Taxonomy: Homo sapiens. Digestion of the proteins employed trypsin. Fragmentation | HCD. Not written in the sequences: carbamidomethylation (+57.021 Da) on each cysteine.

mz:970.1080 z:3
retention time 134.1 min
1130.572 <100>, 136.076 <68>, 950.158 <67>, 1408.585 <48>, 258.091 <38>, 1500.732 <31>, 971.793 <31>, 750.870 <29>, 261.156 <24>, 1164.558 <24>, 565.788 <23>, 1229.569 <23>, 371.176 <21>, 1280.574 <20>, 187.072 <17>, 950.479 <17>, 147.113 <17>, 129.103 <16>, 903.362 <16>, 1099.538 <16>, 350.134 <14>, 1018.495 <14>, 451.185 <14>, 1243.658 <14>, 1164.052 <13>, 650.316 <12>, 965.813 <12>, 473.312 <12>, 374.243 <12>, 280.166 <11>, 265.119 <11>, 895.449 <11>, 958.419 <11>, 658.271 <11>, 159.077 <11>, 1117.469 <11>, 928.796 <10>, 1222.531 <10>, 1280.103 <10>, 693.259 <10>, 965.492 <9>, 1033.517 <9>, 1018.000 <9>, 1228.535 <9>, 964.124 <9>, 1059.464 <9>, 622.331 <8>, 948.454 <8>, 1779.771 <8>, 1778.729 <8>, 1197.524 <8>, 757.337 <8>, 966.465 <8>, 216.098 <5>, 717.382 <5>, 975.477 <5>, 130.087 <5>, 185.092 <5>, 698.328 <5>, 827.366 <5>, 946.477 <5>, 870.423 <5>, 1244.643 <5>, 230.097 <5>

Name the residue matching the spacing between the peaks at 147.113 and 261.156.
Here the gap is 114.043, a match for asparagine (N) with its residue mass of 114.043.

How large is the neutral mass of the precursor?
2907.302 Da, which is the difference m/z − 1.00728 multiplied by 3.

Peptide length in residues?
Number of residues: 24.

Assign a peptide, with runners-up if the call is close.
GEYTMEYSRYQPCLPSTQEDVINK (0.99)

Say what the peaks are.
129.103 y1-H2O
130.087 y1-NH3
136.076 immonium Y
147.113 y1
159.077 a2
185.092 int. PS
187.072 b2
230.097 int. PC-CO
258.091 int. PC
261.156 y2
265.119 int. YT
350.134 b3
371.176 int. PCL
374.243 y3
451.185 b4
473.312 y4
565.788 y10²⁺
622.331 y11²⁺
658.271 int. PSTQED
693.259 b6-H2O
717.382 y6
750.870 y13²⁺
946.477 y8
964.124 p-H2O³⁺
965.492 y16-H2O²⁺
1018.000 y17²⁺
1018.495 y17²⁺ M+1
1033.517 y9
1099.538 y18²⁺
1117.469 b9
1130.572 y10
1164.052 y19²⁺
1164.558 y19²⁺ M+1
1229.569 y20²⁺
1243.658 y11
1280.103 y21²⁺
1408.585 b11
1500.732 y13
1778.729 b14

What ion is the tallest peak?
m/z 1130.572: y10, the last 10 residues (PSTQEDVINK), charge 1+.

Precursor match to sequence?
From the calculated m/z, 970.1091, an error of -1.1 ppm follows.

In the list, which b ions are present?
b2, b3, b4, b9, b11 and b14.